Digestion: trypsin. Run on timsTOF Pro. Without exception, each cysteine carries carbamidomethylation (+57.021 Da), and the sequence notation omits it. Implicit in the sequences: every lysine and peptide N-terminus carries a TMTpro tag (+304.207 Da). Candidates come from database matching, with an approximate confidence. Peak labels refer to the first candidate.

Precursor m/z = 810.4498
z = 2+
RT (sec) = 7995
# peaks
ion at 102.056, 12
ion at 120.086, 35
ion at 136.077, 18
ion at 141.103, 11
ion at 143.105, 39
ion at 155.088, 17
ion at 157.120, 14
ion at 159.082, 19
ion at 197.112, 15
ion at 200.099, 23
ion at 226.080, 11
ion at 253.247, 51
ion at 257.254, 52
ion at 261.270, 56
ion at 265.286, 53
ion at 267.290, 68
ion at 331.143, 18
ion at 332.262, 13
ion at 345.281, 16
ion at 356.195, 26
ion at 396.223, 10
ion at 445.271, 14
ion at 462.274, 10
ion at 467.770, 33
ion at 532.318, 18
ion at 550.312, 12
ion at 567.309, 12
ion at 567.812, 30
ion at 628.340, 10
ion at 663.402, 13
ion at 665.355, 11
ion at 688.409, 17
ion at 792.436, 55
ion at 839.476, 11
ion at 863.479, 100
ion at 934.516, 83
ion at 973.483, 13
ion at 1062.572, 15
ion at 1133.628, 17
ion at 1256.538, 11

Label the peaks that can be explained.
550.312  b3
663.402  b4
792.436  b5
863.479  b6
934.516  b7
1062.572  b8
1133.628  b9
356.195  y3-H2O
445.271  b2-H2O
102.056  immonium E

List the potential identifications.
TGSLEAAQALQNL (confidence 99%)

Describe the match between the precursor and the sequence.
The error is 0.0 ppm, given a calculated m/z of 810.4498.

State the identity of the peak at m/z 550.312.
m/z 550.312 corresponds to b3, i.e. the first 3 residues (TGS), charge 1+.

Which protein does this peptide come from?
Proteasome activator complex subunit 4 (Psme4, A0A9J7F085), residues 434 to 446.

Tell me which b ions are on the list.
b3, b4, b5, b6, b7, b8 and b9.